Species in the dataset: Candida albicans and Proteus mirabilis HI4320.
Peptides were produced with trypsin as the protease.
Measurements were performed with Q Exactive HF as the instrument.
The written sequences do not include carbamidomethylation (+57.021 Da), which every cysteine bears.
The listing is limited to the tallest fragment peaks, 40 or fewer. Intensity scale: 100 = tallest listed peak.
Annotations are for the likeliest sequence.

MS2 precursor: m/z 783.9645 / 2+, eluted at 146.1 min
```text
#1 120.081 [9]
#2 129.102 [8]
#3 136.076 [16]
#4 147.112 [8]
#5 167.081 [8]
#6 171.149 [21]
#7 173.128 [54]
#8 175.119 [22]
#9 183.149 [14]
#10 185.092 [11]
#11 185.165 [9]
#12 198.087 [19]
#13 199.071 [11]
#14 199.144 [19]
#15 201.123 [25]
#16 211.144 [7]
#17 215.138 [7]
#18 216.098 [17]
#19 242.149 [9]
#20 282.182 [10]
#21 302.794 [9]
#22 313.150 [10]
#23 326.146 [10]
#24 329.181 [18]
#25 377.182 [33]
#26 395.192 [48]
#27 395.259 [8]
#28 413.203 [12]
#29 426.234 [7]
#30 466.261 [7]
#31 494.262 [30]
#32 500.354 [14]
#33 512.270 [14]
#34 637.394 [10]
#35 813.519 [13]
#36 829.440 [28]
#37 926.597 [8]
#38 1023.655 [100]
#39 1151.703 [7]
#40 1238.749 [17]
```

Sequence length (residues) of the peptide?
The peptide is 14 residues long.

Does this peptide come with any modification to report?
No, none.

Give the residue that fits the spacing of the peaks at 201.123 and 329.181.
The two peaks differ by 128.058; this matches glutamine (Q), residue mass 128.059.

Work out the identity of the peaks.
ion	m/z
a2	173.128
y1	175.119
b2	201.123
int PIA	282.182
int SQP	313.150
b3	329.181
int SQPI	426.234
y4	500.354
int PIALEL	637.394
y7	813.519
y8	926.597
y9	1023.655
y10	1151.703
y11	1238.749

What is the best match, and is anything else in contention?
1. SLQSQPIALELIVR - 0.99

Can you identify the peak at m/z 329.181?
The peak at m/z 329.181 is b3: the first 3 residues (SLQ), charge 1+.